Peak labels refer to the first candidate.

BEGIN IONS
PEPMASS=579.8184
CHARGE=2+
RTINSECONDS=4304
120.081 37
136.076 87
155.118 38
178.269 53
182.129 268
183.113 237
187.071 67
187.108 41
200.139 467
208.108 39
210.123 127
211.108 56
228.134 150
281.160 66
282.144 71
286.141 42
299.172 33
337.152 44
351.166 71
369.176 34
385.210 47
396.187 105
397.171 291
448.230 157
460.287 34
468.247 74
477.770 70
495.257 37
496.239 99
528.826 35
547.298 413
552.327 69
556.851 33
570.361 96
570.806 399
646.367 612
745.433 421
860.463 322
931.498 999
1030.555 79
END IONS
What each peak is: y3 (448.230); y4 (547.298); y5 (646.367); y6 (745.433); y7 (860.463); y8 (931.498); b2 (228.134); b3 (299.172); b9++ (477.770); b2-H2O (210.123); b2-NH3 (211.108); b3-H2O (281.160); b3-NH3 (282.144); b4-H2O (396.187); b4-NH3 (397.171); b5-H2O (495.257); b5-NH3 (496.239); a2 (200.139); parent-H2O++ (570.806); int(AD) (187.071); int(VS) (187.108); int(VAD) (286.141); int(VADV) (385.210)
First choice: QVADVVVSRW (very strong)
Molecular formula: C52H83N15O15; Calculated monoisotopic mass: 1157.6193 Da; Share of listed intensity explained: 79%; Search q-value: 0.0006; Protein: Fatty acid synthase (FASN, P49327); Taxon: Homo sapiens; Observed mass: 1157.622 Da

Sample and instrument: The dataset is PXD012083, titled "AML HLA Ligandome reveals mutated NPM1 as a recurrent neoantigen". The material is from Homo sapiens. Experimental condition: clinical group: acute myeloid leukemia; extract: HLA-bound peptides (immunoprecipitation). No protease was added before measurement. The data were collected using HCD fragmentation.